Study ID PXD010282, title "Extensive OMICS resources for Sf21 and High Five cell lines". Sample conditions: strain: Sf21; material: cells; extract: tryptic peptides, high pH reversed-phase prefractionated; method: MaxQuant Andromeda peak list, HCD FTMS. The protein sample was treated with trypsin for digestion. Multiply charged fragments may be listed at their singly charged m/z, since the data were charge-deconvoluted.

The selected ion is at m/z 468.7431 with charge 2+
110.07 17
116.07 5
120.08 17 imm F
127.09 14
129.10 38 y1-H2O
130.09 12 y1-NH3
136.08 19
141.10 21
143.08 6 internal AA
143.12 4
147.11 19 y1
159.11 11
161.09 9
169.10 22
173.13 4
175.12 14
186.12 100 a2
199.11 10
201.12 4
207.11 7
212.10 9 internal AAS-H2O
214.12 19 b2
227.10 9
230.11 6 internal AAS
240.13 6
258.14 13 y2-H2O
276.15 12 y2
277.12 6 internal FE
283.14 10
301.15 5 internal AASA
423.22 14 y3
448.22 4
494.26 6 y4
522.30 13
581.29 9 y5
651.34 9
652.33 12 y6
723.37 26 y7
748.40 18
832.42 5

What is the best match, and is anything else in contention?
NVAASAFEK
Estimated confidence: very strong

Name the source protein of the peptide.
SFRICE_000701 (SFRICE_000701, A0A2H1VSN4, Spodoptera frugiperda), residues 264 to 272; number of other genes with the same peptide: 1.

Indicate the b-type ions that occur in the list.
b2.

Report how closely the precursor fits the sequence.
With a calculated m/z of 468.7429, the error comes to +0.4 ppm.

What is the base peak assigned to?
At m/z 186.12: a2, corresponding to the first 2 residues (NV), charge 1+, minus CO.